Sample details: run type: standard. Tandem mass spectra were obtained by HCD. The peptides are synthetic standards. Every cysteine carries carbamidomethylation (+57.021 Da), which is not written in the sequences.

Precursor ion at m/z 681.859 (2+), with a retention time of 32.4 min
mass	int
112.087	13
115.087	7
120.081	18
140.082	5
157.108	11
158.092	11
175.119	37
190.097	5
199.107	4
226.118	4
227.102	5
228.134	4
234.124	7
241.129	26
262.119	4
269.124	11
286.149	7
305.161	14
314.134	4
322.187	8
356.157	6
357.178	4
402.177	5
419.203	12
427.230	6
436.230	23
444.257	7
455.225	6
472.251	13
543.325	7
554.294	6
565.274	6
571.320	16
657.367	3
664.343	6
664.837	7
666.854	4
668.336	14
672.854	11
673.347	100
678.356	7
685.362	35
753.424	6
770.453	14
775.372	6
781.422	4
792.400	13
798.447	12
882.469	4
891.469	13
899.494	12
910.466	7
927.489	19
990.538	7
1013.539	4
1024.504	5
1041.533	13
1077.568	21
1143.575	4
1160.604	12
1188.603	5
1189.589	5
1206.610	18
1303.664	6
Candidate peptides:
1. RESVVNLENFR | firm, 99%
Theoretical neutral mass: 1361.7052 Da | Intensity explained: 85% | Bonds covered: 10 of 10 | Measured neutral mass: 1361.703 Da
Annotation:
112.087 immonium R-NH3
120.081 immonium F
157.108 y1-H2O
158.092 y1-NH3
175.119 y1
228.134 internal NL
234.124 internal NF-CO
262.119 internal NF
269.124 b2-NH3
286.149 b2
305.161 y2-NH3
322.187 y2
356.157 b3-NH3
357.178 internal NLE
419.203 y3-NH3
436.230 y3
444.257 a4
455.225 b4-NH3
472.251 b4
543.325 a5
554.294 b5-NH3
565.274 y4
571.320 b5
657.367 a6
668.336 b6-NH3
672.854 precursor-H2O++
673.347 precursor-NH3++
678.356 y5
685.362 b6
770.453 a7
775.372 y6-NH3
781.422 b7-NH3
792.400 y6
798.447 b7
891.469 y7
899.494 a8
910.466 b8-NH3
927.489 b8
990.538 y8
1013.539 a9
1024.504 b9-NH3
1041.533 b9
1077.568 y9
1160.604 a10
1188.603 b10
1189.589 y10-NH3
1206.610 y10